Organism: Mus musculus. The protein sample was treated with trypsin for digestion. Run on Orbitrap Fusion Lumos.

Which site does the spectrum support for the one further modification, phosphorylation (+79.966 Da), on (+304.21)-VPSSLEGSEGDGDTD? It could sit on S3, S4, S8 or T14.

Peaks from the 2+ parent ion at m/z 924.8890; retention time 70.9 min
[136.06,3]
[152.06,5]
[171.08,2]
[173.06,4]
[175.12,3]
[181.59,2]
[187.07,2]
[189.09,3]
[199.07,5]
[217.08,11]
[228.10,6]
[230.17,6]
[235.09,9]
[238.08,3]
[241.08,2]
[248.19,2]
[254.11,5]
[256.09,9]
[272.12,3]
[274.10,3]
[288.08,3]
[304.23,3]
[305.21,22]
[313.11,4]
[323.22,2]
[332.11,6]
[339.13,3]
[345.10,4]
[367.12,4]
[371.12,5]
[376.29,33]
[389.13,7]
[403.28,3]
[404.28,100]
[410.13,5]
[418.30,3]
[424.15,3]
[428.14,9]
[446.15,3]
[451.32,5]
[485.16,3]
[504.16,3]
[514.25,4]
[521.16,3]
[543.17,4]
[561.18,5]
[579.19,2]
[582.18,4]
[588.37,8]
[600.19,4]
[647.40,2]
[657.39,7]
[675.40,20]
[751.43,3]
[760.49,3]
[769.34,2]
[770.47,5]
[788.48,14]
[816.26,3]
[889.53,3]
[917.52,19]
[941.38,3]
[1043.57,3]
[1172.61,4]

Looking at b4 at 675.40, b5 at 788.48 and b6 at 917.52, the match is with S8, not with S4. S8 accounts for b4 at 675.40, b5 at 788.48 and b6 at 917.52, which S3 cannot do. The observation of y2 at 235.09 and y6 at 579.19 is consistent with S8 and inconsistent with T14. The site is S8, that is, (+304.21)-VPSSLEGS(+79.97)EGDGDTD.

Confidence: highly likely, 90%
Could also be: (+304.21)-VPSSLEGSEGDGDT(+79.97)D [less likely, 10%]
Interpreted peaks, assuming the first: 173.06 = internal GD | 187.07 = internal EG | 217.08 = y2-18 | 235.09 = y2 | 256.09 = internal GDT-18 | 272.12 = internal PSS | 274.10 = internal GDT | 288.08 = internal DGD | 305.21 = whole tag | 332.11 = y3-18 | 345.10 = internal GDGD | 376.29 = a1 | 389.13 = y4-18 | 404.28 = b1 | 504.16 = y5-18 | 514.25 = internal PSSLE | 561.18 = y6-18 | 579.19 = y6 | 588.37 = b3 | 647.40 = a4 | 657.39 = b4-18 | 675.40 = b4 | 760.49 = a5 | 770.47 = b5-18 | 788.48 = b5 | 889.53 = a6 | 917.52 = b6 | 1043.57 = b8-98 | 1172.61 = b9-98